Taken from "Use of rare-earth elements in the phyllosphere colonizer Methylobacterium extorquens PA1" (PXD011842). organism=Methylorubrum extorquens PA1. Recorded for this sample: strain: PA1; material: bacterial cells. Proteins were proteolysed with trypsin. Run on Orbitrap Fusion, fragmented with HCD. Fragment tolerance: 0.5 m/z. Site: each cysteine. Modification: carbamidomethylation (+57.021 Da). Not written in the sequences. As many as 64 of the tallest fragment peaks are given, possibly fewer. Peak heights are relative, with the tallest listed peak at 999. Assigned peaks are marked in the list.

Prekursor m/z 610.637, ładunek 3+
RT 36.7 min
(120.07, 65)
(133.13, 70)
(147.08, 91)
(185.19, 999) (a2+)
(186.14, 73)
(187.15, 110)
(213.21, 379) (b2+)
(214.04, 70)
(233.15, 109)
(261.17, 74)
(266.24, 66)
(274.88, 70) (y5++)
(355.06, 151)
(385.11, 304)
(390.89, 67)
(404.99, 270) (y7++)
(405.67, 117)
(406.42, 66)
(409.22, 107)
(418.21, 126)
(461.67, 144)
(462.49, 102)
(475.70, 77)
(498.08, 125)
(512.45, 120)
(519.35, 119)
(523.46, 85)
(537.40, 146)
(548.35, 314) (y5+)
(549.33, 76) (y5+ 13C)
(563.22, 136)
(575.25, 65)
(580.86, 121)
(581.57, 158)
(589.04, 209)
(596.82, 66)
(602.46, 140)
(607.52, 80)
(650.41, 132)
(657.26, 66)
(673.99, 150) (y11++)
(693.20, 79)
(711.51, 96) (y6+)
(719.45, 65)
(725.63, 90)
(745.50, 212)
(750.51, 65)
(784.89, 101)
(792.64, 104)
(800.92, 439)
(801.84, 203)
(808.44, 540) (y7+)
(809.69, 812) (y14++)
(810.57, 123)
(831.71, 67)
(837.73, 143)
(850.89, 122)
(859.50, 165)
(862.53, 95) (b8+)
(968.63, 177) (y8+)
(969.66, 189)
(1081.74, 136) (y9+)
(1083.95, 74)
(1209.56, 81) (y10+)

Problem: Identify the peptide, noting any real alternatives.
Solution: LVEAAHQICPYSNATR
Estimated confidence: very strong, 99%
Competing matches: none close